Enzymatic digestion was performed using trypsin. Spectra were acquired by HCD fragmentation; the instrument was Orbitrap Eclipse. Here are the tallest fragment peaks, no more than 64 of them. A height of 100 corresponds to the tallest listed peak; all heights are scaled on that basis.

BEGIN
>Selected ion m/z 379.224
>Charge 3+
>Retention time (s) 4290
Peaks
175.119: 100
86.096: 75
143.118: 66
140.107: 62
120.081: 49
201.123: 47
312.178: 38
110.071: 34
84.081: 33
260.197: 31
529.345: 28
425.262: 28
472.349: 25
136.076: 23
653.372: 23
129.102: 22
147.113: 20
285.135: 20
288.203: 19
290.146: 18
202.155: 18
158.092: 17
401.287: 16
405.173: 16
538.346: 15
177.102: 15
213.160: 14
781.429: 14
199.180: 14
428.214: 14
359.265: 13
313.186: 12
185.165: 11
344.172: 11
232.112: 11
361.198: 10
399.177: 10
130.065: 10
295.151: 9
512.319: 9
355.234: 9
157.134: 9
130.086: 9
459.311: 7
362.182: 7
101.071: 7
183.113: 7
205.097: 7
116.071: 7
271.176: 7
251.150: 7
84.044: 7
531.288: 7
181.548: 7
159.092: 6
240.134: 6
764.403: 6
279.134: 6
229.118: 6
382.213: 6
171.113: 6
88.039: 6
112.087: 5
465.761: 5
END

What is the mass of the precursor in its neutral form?
1134.650 Da, obtained as 3 × (m/z − 1.00728).

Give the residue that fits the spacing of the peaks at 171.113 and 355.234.
The distance between the peaks is 184.121, which fits the residue mass of lysine (K) with propionylation, 184.121.

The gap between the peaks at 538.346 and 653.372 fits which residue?
They sit 115.026 apart, and that matches aspartate (D) (residue mass 115.027).

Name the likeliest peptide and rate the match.
GIK(prop)QDLIHR 0.90

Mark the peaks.
175.12 is y1 | 312.18 is y2 | 425.26 is y3 | 538.35 is y4 | 653.37 is y5 | 781.43 is y6 | 171.11 is b2 | 355.23 is b3 | 158.09 is y1-NH3 | 295.15 is y2-NH3 | 764.40 is y6-NH3 | 382.21 is y6-H2O++ | 143.12 is a2 | 428.21 is int. K(prop)QD | 84.04 is Q-NH3 immonium | 86.10 is L/I immonium | 88.04 is D immonium | 101.07 is Q immonium | 110.07 is H immonium | 112.09 is R-NH3 immonium

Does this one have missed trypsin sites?
Zero.

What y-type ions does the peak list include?
y1, y2, y3, y4, y5 and y6.

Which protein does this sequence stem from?
SAP domain-containing ribonucleoprotein (SARNP, P82979, Homo sapiens), residues 29 to 37.